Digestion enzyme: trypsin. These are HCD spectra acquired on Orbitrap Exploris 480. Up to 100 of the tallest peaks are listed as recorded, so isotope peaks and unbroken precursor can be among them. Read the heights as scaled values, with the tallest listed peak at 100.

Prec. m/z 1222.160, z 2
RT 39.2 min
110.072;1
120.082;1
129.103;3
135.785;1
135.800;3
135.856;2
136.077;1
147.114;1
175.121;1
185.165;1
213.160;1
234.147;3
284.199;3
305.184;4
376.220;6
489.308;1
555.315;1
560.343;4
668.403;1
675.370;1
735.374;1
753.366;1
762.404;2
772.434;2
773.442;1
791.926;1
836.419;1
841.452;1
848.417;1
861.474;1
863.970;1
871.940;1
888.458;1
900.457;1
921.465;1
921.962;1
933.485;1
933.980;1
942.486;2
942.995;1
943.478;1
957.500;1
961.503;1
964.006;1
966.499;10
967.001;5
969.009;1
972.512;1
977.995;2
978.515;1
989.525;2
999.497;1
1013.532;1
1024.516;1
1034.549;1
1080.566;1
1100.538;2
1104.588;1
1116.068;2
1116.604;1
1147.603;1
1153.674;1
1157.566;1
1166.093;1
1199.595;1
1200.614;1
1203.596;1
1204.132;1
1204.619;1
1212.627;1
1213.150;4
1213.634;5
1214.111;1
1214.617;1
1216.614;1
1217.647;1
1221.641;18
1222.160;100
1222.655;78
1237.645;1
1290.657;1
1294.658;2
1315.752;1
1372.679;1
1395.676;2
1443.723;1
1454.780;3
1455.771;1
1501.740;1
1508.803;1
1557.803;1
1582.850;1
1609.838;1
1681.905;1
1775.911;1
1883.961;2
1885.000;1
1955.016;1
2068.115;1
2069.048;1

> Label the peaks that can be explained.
[(147.11, "y1"), (234.15, "y2"), (305.18, "y3"), (376.22, "y4"), (489.31, "y5"), (560.34, "y6"), (675.37, "y7"), (762.40, "y8"), (861.47, "y9"), (989.53, "y10"), (1290.66, "y12"), (1775.91, "y16"), (888.46, "y16++"), (966.50, "y18++"), (1080.57, "y20++"), (1116.07, "y21++"), (213.16, "b2"), (284.20, "b3"), (668.40, "b7"), (1153.67, "b11"), (1454.78, "b13"), (1582.85, "b14"), (791.93, "b14++"), (1681.91, "b15"), (841.45, "b15++"), (1883.96, "b17"), (942.49, "b17++"), (1955.02, "b18"), (978.00, "b18++"), (2068.12, "b19"), (1034.55, "b19++"), (129.10, "y1-H2O"), (972.51, "y10-NH3"), (1557.80, "y14-H2O"), (836.42, "y15-NH3++"), (957.50, "y18-H2O++"), (933.49, "b17-H2O++"), (969.01, "b18-H2O++"), (185.17, "a2"), (1213.15, "p-H2O++"), (1213.63, "p-NH3++"), (1222.16, "p++"), (933.98, "b17-H2O++ iso1"), (943.00, "b17++ iso1"), (967.00, "y18++ iso1"), (1222.66, "p++ iso1"), (1455.77, "b13 iso1")]

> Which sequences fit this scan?
IVAIDGVSIERWDQVSDAIAASK [firm, 99%]